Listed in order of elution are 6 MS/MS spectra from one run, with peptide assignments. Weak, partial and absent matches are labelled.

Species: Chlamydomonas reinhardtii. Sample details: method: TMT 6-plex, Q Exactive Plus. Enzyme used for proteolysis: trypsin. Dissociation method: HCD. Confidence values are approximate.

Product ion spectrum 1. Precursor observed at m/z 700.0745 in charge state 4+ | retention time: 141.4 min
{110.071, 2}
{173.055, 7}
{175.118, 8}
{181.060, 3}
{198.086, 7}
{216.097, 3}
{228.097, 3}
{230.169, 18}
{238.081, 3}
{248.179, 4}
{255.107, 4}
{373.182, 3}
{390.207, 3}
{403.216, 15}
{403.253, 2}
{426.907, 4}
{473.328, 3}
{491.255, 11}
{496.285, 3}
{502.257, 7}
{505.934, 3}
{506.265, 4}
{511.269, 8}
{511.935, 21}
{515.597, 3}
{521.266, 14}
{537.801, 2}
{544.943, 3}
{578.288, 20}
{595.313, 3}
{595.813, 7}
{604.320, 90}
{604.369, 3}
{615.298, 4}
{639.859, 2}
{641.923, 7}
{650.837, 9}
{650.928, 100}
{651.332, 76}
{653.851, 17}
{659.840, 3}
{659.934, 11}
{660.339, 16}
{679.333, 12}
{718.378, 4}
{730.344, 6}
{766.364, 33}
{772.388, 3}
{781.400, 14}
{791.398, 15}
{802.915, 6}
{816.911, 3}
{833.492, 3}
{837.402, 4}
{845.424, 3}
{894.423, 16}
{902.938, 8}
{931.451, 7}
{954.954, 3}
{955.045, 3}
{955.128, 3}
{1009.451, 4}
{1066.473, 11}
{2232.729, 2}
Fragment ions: 175.12 [y1], 390.21 [y3], 491.26 [y4], 578.29 [y5], 679.33 [y6], 766.36 [y7], 837.40 [y8], 894.42 [y9], 1009.45 [y10], 1066.47 [y11], 833.49 [b6], 496.29 [b8++], 604.32 [b10++], 403.22 [b10+++], 653.85 [b11++], 718.38 [b12++], 373.18 [y3-NH3], 537.80 [b9-H2O++], 595.31 [b10-H2O++], 595.81 [b10-NH3++], 781.40 [b14-H3PO4++], 816.91 [b15-H3PO4++], 845.42 [b16-H3PO4++], 902.94 [b17-H3PO4++], 931.45 [b18-H3PO4++], 173.06 [internal GD], 198.09 [internal TN-H2O], 216.10 [internal TN], 110.07 [Imm-H], 230.17 [whole tag]
Rank 1: [TMT6plex]-RGPGVHTGTDVES[Phospho]GAGDGASTSTTNR via the M+1 peak
Probability correct: 0.98
Elemental formula: C105[13C]4H180N36[15N]O47P; Bonds covered: 15 of 25; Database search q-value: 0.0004

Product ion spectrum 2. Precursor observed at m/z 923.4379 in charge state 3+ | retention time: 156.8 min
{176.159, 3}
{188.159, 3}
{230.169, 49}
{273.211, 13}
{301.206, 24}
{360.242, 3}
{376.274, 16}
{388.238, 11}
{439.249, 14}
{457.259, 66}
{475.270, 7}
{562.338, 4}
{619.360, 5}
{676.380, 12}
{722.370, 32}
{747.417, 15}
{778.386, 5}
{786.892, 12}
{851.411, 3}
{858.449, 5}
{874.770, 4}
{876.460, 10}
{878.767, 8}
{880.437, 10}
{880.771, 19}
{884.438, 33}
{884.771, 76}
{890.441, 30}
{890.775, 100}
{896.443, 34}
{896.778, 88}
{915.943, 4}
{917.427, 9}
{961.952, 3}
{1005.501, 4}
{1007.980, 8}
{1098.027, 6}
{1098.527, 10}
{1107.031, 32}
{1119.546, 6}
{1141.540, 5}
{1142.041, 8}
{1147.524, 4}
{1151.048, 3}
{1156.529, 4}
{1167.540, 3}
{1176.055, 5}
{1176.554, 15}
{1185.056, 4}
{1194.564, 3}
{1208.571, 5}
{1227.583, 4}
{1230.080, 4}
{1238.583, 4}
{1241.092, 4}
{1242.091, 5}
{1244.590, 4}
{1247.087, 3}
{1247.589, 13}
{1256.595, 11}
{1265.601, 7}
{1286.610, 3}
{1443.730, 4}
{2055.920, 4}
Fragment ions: 376.27 [y1], 562.34 [y3], 619.36 [y4], 676.38 [y5], 747.42 [y6], 876.46 [y7], 1005.50 [y8], 1119.55 [y9], 1443.73 [y12], 722.37 [y12++], 786.89 [y13++], 851.41 [y14++], 1007.98 [y17++], 301.21 [b1], 388.24 [b2], 475.27 [b3], 858.45 [y7-H2O], 1098.03 [y19-H3PO4++], 1141.54 [y20-H3PO4++], 1185.06 [y21-H3PO4++], 457.26 [b3-H2O], 961.95 [b16-H3PO4++], 1147.52 [b21-H3PO4++], 273.21 [a1], 360.24 [a2], 890.44 [precursor-H3PO4+++], 917.43 [precursor-NH3+++], 230.17 [whole tag], 890.78 [precursor-H3PO4+++ isotope], 1098.53 [y19-H3PO4++ isotope], 1142.04 [y20-H3PO4++ isotope]
Rank 1: [TMT6plex]-ASSPT[Phospho]GQQEEPARNEEAGGGEK[TMT6plex] via the M+1 peak
Probability correct: 0.70
Other candidates: [TMT6plex]-ASS[Phospho]PTGQQEEPARNEEAGGGEK[TMT6plex] via the M+1 peak - 0.25

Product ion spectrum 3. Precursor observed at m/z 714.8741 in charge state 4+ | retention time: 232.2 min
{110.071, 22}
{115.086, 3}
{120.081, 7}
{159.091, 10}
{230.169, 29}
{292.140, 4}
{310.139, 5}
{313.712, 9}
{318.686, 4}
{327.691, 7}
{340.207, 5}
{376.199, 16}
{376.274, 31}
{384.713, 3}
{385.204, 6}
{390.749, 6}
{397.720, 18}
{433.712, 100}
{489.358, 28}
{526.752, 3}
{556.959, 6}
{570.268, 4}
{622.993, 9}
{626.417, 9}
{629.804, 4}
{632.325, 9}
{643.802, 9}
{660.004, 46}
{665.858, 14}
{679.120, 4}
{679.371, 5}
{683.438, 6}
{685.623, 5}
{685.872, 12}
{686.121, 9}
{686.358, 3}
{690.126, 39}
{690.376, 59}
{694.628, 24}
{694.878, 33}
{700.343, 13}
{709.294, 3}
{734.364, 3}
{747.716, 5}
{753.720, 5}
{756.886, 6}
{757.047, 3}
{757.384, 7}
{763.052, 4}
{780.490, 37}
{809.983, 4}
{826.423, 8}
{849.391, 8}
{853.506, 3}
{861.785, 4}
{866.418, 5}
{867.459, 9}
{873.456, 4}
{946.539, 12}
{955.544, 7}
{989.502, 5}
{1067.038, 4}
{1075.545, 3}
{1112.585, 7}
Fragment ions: 376.27 [y1], 489.36 [y2], 626.42 [y3], 313.71 [y3++], 683.44 [y4], 780.49 [y5], 390.75 [y5++], 318.69 [b3++], 376.20 [b4++], 866.42 [b5], 433.71 [b5++], 526.75 [b6++], 570.27 [b7++], 643.80 [b8++], 700.34 [b9++], 756.89 [b10++], 556.96 [b11+++], 632.33 [b13+++], 809.98 [y12-H3PO4++], 853.51 [y13-H3PO4++], 946.54 [y14-H3PO4++], 734.36 [b4-NH3], 849.39 [b5-NH3], 826.42 [b11-NH3++], 989.50 [b14-H3PO4++], 690.13 [precursor-H3PO4++++], 292.14 [internal PGH], 110.07 [Imm-H], 120.08 [Imm-F], 159.09 [Imm-W], 230.17 [whole tag], 690.38 [precursor-H3PO4++++ isotope], 757.38 [b10++ isotope]
Rank 1: [TMT6plex]-SYRDDWSFLIRPET[Phospho]PGHLK[TMT6plex] via the M+1 peak
Probability correct: 0.99
Elemental formula: C122[13C]8H198N31[15N]2O37P; Bonds covered: 15 of 18; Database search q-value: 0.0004

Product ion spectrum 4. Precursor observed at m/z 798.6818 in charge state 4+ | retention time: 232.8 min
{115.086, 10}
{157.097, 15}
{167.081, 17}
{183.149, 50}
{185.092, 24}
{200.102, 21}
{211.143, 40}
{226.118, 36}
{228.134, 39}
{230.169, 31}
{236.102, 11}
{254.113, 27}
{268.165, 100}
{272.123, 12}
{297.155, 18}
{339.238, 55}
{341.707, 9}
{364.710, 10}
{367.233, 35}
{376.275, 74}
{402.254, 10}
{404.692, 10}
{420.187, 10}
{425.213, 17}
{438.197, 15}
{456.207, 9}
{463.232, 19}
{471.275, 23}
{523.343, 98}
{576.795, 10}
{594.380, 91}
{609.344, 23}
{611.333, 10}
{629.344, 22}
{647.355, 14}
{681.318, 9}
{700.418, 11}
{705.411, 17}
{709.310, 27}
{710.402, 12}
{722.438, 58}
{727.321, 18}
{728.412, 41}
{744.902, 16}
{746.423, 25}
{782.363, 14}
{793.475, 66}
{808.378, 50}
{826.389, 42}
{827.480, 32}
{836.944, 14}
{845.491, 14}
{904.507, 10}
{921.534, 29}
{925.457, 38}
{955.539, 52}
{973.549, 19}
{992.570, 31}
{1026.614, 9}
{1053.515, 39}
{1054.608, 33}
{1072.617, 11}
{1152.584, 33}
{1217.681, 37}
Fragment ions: 376.28 [y1], 523.34 [y2], 594.38 [y3], 722.44 [y4], 793.48 [y5], 921.53 [y6], 992.57 [y7], 1217.68 [y9], 609.34 [y9++], 744.90 [y12++], 836.94 [y14++], 402.25 [b2], 727.32 [b5], 826.39 [b6], 925.46 [b7], 1053.52 [b8], 1152.58 [b9], 705.41 [y4-NH3], 904.51 [y6-NH3], 471.28 [b3-H3PO4], 629.34 [b5-H3PO4], 709.31 [b5-H2O], 728.41 [b6-H3PO4], 808.38 [b6-H2O], 827.48 [b7-H3PO4], 955.54 [b8-H3PO4], 1054.61 [b9-H3PO4], 157.10 [internal GV], 167.08 [internal PS-H2O], 183.15 [internal PL-CO], 185.09 [internal PS], 200.10 [internal QA], 211.14 [internal PL], 226.12 [internal PQ], 228.13 [internal VQ], 254.11 [internal SPS-H2O], 268.17 [internal PLG], 272.12 [internal SPS], 297.16 [internal PQA], 367.23 [internal VPLG], 425.21 [internal PQAQ], 456.21 [internal PSPSS], 230.17 [whole tag]
Rank 1: [TMT6plex]-TAS[Phospho]GTVVQVPLGVPSPSSPQAQAQAFK[TMT6plex] via the M+1 peak
Probability correct: 0.95
Elemental formula: C133[13C]8H231N34[15N]2O45P; Bonds covered: 16 of 26; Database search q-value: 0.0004

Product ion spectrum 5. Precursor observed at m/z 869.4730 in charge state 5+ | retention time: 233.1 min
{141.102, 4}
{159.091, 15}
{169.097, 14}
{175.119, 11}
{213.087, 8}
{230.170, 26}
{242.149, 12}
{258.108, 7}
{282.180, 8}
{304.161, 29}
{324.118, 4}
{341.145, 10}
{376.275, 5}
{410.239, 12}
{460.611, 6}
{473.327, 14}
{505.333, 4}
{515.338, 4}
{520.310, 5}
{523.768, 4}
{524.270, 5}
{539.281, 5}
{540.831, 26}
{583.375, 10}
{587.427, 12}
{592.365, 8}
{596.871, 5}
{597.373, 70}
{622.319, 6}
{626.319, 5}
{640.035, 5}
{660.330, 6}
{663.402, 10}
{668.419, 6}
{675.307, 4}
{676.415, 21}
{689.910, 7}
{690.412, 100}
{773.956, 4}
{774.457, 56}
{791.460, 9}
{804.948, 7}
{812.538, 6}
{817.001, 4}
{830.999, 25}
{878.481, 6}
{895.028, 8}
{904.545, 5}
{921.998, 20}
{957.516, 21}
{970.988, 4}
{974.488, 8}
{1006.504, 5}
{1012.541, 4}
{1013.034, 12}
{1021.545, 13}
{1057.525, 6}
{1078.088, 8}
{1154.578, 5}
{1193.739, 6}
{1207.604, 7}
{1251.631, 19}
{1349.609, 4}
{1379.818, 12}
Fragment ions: 175.12 [y1], 304.16 [y2], 660.33 [y6], 974.49 [y9], 1349.61 [y12], 675.31 [y12++], 970.99 [y15++], 1006.50 [y16++], 587.43 [b1], 812.54 [b3], 540.83 [b6++], 1193.74 [b7], 597.37 [b7++], 1379.82 [b8], 690.41 [b8++], 774.46 [b10++], 831.00 [b11++], 895.03 [b12++], 1057.53 [y10-H3PO4], 1154.58 [y11-H3PO4], 1251.63 [y12-H3PO4], 626.32 [y12-H3PO4++], 804.95 [y13-H3PO4++], 878.48 [y14-H3PO4++], 922.00 [y15-H3PO4++], 957.52 [y16-H3PO4++], 1021.55 [y17-H3PO4++], 1078.09 [y18-H3PO4++], 141.10 [internal PA-CO], 169.10 [internal PA], 242.15 [internal LQ], 258.11 [internal QE], 282.18 [internal PAL], 410.24 [internal PALQ], 505.33 [internal FK[TMT6plex]], 539.28 [internal PALQE], 592.37 [internal SFK[TMT6plex]], 663.40 [internal ASFK[TMT6plex]], 159.09 [Imm-W], 230.17 [whole tag]
Rank 1: [TMT6plex]-K[TMT6plex]PQPGNLWPALQETAIQASFK[TMT6plex]PPT[Phospho]SNIALGDER via the M+1 peak
Probability correct: 0.90
Other candidates: [TMT6plex]-K[TMT6plex]PQPGNLWPALQETAIQASFK[TMT6plex]PPTS[Phospho]NIALGDER via the M+1 peak - 0.10
Elemental formula: C184[13C]12H313N47[15N]3O58P; Bonds covered: 15 of 32; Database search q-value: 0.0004

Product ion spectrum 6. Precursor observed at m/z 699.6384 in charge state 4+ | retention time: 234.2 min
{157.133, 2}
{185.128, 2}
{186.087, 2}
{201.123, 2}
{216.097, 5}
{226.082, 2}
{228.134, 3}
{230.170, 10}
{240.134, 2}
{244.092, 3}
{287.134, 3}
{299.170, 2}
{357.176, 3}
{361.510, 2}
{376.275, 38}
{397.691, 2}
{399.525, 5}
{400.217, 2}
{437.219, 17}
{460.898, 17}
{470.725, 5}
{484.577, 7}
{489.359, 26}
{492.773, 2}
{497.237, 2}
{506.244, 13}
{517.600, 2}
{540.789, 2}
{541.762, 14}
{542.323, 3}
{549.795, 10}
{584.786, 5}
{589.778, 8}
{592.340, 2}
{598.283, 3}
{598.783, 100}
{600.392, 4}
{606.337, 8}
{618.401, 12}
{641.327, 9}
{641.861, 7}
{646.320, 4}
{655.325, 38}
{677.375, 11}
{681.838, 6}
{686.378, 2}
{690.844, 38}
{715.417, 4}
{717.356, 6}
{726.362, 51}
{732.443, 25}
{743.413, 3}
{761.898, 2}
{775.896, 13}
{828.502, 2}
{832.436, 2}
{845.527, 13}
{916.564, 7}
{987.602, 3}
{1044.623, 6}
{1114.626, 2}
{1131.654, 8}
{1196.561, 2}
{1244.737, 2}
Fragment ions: 376.28 [y1], 489.36 [y2], 618.40 [y3], 732.44 [y4], 845.53 [y5], 916.56 [y6], 987.60 [y7], 1044.62 [y8], 1131.65 [y9], 1244.74 [y10], 470.73 [b7++], 506.24 [b8++], 541.76 [b9++], 1196.56 [b10], 598.78 [b10++], 655.33 [b11++], 690.84 [b12++], 726.36 [b13++], 775.90 [b14++], 832.44 [b15++], 600.39 [y3-H2O], 715.42 [y4-NH3], 828.50 [y5-NH3], 1114.63 [y9-NH3], 542.32 [b3-H2O], 397.69 [b5-H2O++], 497.24 [b8-H2O++], 492.77 [b9-H3PO4++], 549.80 [b10-H3PO4++], 589.78 [b10-H2O++], 606.34 [b11-H3PO4++], 646.32 [b11-H2O++], 641.86 [b12-H3PO4++], 681.84 [b12-H2O++], 677.38 [b13-H3PO4++], 717.36 [b13-H2O++], 157.13 [internal LA-CO], 185.13 [internal LA], 186.09 [internal AN], 201.12 [internal IS], 216.10 [internal SGA], 226.08 [internal NE-H2O], 228.13 [internal NL], 244.09 [internal NE], 287.13 [internal SGAA], 299.17 [internal ANL], 357.18 [internal LNE], 230.17 [whole tag]
Rank 1: [TMT6plex]-RSSAT[Phospho]GAAANLAAVISGAALNEIK[TMT6plex] via the M+1 peak
Probability correct: 0.60
Other candidates: [TMT6plex]-RSS[Phospho]ATGAAANLAAVISGAALNEIK[TMT6plex] via the M+1 peak - 0.20; [TMT6plex]-RS[Phospho]SATGAAANLAAVISGAALNEIK[TMT6plex] via the M+1 peak - 0.15